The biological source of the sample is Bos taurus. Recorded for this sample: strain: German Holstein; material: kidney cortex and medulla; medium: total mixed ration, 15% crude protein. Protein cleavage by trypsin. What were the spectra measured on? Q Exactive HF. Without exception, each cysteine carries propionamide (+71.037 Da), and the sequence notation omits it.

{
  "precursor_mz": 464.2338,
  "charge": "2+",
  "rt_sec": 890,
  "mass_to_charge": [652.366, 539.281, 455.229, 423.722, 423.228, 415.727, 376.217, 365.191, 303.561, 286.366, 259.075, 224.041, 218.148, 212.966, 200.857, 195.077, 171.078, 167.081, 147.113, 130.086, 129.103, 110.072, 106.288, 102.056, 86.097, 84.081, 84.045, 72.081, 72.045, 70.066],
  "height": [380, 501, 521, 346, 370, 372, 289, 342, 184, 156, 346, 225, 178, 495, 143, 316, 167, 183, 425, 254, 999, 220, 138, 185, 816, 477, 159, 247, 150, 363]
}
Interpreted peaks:
m/z 129.103: y1-H2O
m/z 86.097: L/I immonium
m/z 455.229: p-H2O^2
m/z 539.281: y5
m/z 84.081: K-NH3 immonium
m/z 147.113: y1
m/z 652.366: y6
m/z 259.075: b2-NH3
m/z 376.217: y4
m/z 130.086: y1-NH3
m/z 218.148: y2
m/z 84.045: Q-NH3 immonium
Putative peptide: QM(ox)IYSAAK [99%]
Monoisotopic mass: 926.4532 Da
Intensity explained: 54%
Backbone bonds with an ion: 5 of 7